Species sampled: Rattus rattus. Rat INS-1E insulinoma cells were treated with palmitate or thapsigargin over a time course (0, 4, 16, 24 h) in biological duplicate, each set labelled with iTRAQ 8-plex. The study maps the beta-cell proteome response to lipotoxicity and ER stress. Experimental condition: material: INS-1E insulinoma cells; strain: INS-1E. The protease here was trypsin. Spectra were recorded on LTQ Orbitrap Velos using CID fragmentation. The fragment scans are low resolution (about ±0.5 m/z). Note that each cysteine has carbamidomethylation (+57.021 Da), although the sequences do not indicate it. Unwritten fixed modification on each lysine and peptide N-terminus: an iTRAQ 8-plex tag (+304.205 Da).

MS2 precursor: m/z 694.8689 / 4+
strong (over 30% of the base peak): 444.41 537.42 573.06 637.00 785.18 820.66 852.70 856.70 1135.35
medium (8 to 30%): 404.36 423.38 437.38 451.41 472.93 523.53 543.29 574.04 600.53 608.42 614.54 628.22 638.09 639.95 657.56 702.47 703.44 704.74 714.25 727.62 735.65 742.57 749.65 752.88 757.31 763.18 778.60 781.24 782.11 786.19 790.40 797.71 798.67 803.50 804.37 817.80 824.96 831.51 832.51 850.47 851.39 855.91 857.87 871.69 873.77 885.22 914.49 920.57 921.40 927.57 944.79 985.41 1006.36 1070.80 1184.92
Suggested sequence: VRALEAEAAGLREQM(+15.99)EEEVVAR
P(correct): 0.99
Molecular formula: C109[13C]7H198N35[15N]O40S
Theoretical neutral mass: 2775.4492 Da
Precursor mass error: -1.0 ppm
Bonds covered: 10 of 21
Measured neutral mass: 2775.446 Da
Residues whose order the peaks leave open: R2-E5, L11-M15, V19-R22
Fragment matches: 404.36 b1; 437.38 b5(2+); 444.41 y4; 472.93 b6(2+); 537.42 b7(2+); 573.06 b8(2+); 608.42 b9(2+); 637.00 b10(2+); 702.47 y6; 703.44 y6 isotope; 752.88 y12(2+); 831.51 y7; 832.51 y7 isotope; 852.70 y15(2+); 873.77 b5; 944.79 b6